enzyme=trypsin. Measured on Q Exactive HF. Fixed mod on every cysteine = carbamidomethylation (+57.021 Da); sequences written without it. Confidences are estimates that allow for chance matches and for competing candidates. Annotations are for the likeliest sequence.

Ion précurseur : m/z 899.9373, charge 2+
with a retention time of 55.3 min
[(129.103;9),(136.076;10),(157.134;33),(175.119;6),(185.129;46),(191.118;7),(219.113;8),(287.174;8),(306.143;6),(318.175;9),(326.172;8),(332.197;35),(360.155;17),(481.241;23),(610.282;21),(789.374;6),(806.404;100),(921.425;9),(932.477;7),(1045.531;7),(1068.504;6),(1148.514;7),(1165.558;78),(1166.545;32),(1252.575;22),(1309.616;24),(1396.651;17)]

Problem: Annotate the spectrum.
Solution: 610.28 [y5+]; 806.40 [y7+]; 921.43 [y8+]; 1068.50 [y9+]; 1165.56 [y10+]; 1252.58 [y11+]; 1309.62 [y12+]; 1396.65 [y13+]; 185.13 [b2+]; 332.20 [b3+]; 129.10 [y1-H2O+]; 789.37 [y7-NH3+]; 1148.51 [y10-NH3+]; 157.13 [a2+]; 191.12 [internal FA-CO]; 219.11 [internal FA]; 306.14 [internal FAS]; 360.16 [internal PFD]; 136.08 [Y immonium]

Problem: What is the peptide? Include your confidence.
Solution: AIFASGSPFDPVQYDGK
Confidence: 99%
Lower-ranked matches: nothing close